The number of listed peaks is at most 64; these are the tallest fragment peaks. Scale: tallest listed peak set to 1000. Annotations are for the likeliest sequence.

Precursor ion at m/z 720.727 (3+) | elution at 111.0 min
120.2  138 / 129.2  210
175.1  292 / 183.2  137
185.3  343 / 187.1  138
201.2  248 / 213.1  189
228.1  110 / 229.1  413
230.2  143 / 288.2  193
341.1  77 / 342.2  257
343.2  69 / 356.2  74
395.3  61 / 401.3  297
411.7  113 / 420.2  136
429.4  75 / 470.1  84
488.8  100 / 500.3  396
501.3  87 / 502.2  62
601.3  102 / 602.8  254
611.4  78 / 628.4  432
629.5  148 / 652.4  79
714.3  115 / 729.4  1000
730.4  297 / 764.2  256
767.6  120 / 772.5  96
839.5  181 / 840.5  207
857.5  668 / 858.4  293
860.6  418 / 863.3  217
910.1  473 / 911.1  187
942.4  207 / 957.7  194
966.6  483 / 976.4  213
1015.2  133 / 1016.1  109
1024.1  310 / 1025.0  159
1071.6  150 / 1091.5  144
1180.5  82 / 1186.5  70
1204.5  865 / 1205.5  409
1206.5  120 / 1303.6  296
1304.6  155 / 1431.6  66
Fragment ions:
- y1 +R, 175.1
- y2 +L, 288.2
- y3 +L, 401.3
- y4 +V, 500.3
- y5 +Q, 628.4
- y6 +T, 729.4
- y7 +Q, 857.5
- y7(2+), 429.4
- y9 +DV, 1071.6
- y14(2+), 860.6
- y15(2+) +V, 910.1
- y16(2+) +L, 966.6
- y17(2+) +D, 1024.1
- b2 +LD, 229.1
- b3 +L, 342.2
- b8, 942.4
- b10 +FD, 1204.5
- b10(2+), 602.8
- b11 +V, 1303.6
- b11(2+), 652.4
- b12 +Q, 1431.6
- y5-NH3, 611.4
- y6-H2O(2+), 356.2
- y7-H2O, 839.5
- y7-NH3, 840.5
- y16-H2O(2+), 957.7
- y17-H2O(2+), 1015.2
- b10-H2O, 1186.5
- y3(2+) or a2, 201.2
- F immonium, 120.2
- y4+i, 501.3
- y5+i, 629.5
- y6+i, 730.4
- y7+i, 858.4
- b10+i, 1205.5
- b11+i, 1304.6
Leading candidate: LDLVSREEFDVQTQVLLR
Posterior probability: 99%
Other possibilities: nothing close
Monoisotopic mass: 2159.1586 Da
Intensity explained: 73%
Backbone bonds with an ion: 14 of 17
Neutral mass: 2159.159 Da
Residues whose order the peaks leave open: S5-E8

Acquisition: Digestion protease: trypsin. Instrument: Orbitrap Fusion (fragmentation by HCD). Fragment masses are of low resolution, good to about 0.5 m/z.